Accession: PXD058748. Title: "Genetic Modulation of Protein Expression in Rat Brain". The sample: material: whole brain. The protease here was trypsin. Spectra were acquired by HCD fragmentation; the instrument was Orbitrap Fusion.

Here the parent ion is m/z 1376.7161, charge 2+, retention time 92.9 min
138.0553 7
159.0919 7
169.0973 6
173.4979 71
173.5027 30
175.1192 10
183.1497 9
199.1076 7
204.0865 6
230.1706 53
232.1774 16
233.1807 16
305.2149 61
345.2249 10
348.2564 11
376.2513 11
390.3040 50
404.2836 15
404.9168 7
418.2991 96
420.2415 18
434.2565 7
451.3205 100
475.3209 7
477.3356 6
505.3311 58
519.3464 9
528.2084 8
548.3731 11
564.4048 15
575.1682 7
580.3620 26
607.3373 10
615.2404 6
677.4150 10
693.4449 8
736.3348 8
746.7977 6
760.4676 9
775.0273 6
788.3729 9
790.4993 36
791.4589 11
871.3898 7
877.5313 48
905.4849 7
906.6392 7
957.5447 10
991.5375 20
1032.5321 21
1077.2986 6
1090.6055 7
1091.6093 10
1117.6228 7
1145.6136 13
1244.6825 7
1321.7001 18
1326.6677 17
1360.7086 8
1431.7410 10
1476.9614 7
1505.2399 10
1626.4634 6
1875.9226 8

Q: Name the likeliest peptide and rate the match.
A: [TMTpro]-LSPWEDLSQAPTMDSPLEK[TMTpro] - 99%

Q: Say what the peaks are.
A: 451.32: y1 | 580.36: y2 | 693.44: y3 | 790.50: y4 | 877.53: y5 | 1321.70: y9 | 418.30: b1 | 505.33: b2 | 1032.53: b6 | 1145.61: b7 | 1360.71: b9 | 1431.74: b10 | 1875.92: b14 | 390.30: a1 | 477.34: a2 | 1117.62: a7 | 169.10: internal AP | 199.11: internal PT | 528.21: internal PWED | 159.09: immonium W | 305.21: whole tag

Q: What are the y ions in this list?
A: y1, y2, y3, y4, y5 and y9.

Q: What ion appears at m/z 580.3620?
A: That's y2 at m/z 580.3620, in other words the last 2 residues (EK), charge 1+.

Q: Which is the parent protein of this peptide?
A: Phospholipid phosphatase-related protein type 2 (Plppr2, Q6W5G4), residues 298 to 316.

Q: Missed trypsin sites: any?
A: None present.